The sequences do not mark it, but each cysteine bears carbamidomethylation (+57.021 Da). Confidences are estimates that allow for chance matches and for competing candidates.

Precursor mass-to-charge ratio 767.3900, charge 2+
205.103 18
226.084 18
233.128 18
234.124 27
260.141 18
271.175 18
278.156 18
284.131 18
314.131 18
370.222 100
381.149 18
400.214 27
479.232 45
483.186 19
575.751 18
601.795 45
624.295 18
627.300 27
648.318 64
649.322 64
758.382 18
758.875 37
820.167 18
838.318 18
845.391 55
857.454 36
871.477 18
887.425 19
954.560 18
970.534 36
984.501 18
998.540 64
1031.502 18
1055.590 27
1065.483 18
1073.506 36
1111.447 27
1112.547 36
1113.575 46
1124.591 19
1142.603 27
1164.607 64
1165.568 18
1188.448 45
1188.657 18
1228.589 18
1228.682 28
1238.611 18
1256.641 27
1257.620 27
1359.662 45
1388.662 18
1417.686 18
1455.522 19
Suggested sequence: VNRPPYSALGSNMK
Estimated confidence: 90%
Elemental formula: C66H108N20O20S; Bonds covered: 6 of 13; Order taken from the database: V1-R3, P4-A8, M13-K14
Assigned peaks:
y2	278.156
b3	370.222
y4	479.232
y6	649.322
p-H2O++	758.382
p-NH3++	758.875
b9	998.540
b10	1055.590
b11-H2O	1124.591
b11	1142.603
b12-H2O	1238.611
b12	1256.641
y13-NH3	1417.686

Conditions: The sample derives from Oncorhynchus mykiss. Recorded for this sample: material: posterior intestinal mucosa; treatment: mock exposure (sterile tryptic soya broth); time: 3 days post exposure; extract: FASP tryptic digest. Proteins were digested with trypsin. MS/MS acquired on TripleTOF 5600.